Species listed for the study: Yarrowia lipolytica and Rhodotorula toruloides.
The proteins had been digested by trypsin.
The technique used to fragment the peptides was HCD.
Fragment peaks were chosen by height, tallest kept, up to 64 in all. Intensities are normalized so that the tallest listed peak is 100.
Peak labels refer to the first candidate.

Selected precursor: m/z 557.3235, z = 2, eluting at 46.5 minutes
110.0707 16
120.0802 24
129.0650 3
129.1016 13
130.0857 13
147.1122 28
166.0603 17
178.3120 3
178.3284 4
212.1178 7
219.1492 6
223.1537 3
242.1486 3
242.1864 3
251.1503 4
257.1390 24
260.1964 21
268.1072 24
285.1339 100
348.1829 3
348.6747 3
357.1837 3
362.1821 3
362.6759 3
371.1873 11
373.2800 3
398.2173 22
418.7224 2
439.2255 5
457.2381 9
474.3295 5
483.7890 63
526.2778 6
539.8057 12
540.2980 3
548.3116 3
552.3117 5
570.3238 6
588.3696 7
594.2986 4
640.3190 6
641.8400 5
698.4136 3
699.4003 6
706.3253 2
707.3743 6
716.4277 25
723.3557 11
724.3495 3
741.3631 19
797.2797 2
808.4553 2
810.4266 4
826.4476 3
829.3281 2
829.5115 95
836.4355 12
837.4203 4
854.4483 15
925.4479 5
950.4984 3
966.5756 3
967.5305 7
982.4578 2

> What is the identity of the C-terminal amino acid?
Lysine (K).

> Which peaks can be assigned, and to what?
y1 (147.1122), y2 (260.1964), y3 (373.2800), y4 (474.3295), y5 (588.3696), y6 (716.4277), y7 (829.5115), y8 (966.5756), y8^2 (483.7890), b2 (285.1339), b3 (398.2173), b4 (526.2778), b5 (640.3190), b6 (741.3631), b6^2 (371.1873), b7 (854.4483), b8 (967.5305), y1-H2O (129.1016), y1-NH3 (130.0857), y2-H2O (242.1864), y6-H2O (698.4136), y6-NH3 (699.4003), b6-H2O (723.3557), b6-H2O^2 (362.1821), b6-NH3^2 (362.6759), b7-H2O (836.4355), b7-NH3 (837.4203), b7-H2O^2 (418.7224), b8-NH3 (950.4984), a2 (257.1390), int HL-CO (223.1537), int LQ (242.1486), int HL (251.1503), int LQNT (457.2381), imm. H (110.0707), imm. F (120.0802)

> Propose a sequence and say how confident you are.
1. FHLQNTIIK, 99%